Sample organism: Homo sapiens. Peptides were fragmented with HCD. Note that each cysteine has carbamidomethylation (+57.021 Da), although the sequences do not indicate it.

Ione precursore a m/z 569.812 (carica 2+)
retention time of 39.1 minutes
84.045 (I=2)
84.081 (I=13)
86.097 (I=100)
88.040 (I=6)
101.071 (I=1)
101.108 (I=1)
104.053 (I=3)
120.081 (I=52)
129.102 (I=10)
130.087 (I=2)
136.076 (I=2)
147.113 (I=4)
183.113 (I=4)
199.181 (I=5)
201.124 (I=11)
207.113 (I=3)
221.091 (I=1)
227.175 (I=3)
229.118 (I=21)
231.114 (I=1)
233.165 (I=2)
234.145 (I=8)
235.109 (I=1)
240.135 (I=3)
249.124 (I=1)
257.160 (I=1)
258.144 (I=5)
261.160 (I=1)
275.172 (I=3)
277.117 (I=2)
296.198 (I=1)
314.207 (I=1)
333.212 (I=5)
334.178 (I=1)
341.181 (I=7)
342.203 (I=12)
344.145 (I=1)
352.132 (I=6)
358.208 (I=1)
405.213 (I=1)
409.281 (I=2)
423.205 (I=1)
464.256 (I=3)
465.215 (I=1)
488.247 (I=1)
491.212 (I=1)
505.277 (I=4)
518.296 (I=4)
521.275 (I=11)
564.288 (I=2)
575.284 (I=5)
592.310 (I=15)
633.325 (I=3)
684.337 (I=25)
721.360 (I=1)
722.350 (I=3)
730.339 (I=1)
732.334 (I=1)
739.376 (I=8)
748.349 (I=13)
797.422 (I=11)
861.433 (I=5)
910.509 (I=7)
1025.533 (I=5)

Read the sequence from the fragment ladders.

The precursor has m/z 569.812 and charge 2+, which gives a neutral mass of 1137.609 Da.

Take water plus a proton (19.018) as the start and read the y series from the C-terminus:
y1 147.113: +128.095 = K
y2 234.145: +87.032 = S
y3 333.212: +99.067 = V
y4 464.256: +131.044 = M
y5 521.275: +57.019 = G
y6 684.337: +163.062 = Y
y7 797.422: +113.085 = L/I
y8 910.509: +113.087 = L/I
y9 1025.533: +115.024 = D
How far from the last y ion to MH+? 113.08 = L/I

Start at 1.007 (a proton) and follow the b series from the N-terminus:
b2 229.118: +228.111 = a gap that fits D + L/I, or E + V, or M + P (order open)
b3 342.203: +113.085 = L/I

The spectrum is assigned to LDLLYGMVSK, calculated mass 1137.610 Da. The ladders do not distinguish L from I.

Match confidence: 0.99
Fragment annotation: 84.08: immonium K-NH3; 86.10: immonium L/I; 88.04: immonium D; 101.11: immonium K; 104.05: immonium M; 129.10: y1-H2O; 130.09: y1-NH3; 136.08: immonium Y; 147.11: y1; 199.18: internal LL-CO; 201.12: a2; 221.09: internal YG; 227.18: internal LL; 229.12: b2; 234.15: y2; 314.21: a3; 333.21: y3; 334.18: internal LYG; 342.20: b3; 352.13: internal YGM; 464.26: y4; 465.22: internal LYGM; 521.28: y5; 684.34: y6; 797.42: y7; 910.51: y8; 1025.53: y9